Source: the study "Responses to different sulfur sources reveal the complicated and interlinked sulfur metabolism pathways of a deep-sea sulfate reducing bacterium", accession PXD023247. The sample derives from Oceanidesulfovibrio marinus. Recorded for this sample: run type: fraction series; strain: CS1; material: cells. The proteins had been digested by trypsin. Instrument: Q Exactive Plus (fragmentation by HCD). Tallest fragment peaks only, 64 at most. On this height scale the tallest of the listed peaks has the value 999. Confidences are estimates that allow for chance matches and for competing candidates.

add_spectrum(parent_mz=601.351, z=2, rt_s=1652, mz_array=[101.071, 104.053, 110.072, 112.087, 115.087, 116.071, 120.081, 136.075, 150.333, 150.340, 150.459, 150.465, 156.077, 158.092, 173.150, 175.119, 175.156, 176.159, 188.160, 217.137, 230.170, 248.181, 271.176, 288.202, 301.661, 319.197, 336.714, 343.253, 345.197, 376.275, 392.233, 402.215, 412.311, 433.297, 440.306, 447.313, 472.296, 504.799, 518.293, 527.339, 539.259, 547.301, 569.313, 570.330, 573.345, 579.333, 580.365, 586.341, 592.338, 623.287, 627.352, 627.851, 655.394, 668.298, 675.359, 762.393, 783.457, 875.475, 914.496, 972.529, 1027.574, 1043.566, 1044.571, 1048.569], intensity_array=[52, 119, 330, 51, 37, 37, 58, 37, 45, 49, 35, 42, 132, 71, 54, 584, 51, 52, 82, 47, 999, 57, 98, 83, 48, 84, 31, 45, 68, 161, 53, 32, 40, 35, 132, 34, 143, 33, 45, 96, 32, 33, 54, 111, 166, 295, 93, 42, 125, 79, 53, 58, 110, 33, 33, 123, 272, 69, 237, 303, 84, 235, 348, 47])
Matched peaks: y1 175.12, y2 288.20, y4 547.30, y5 675.36, y6 762.39, y7 875.48, b2 440.31, b3 527.34, b4 655.39, b5 783.46, b6 914.50, b7 1027.57, y1-NH3 158.09, y2-NH3 271.18, y3-NH3 402.22, a2 412.31, parent-H2O²⁺ 592.34, immonium Q 101.07, immonium M 104.05, immonium R-NH3 112.09, tag ion 230.17
First choice: [+229.1629]-PLSQQMIR
Probability: 0.99
Also possible: none in contention
Mods: a TMT 6/10/11-plex tag on the N-terminus
Theoretical neutral mass: 1200.6852 Da
Bond coverage: 7 of 7
Precursor neutral mass: 1200.687 Da
Stretches of unproven order: none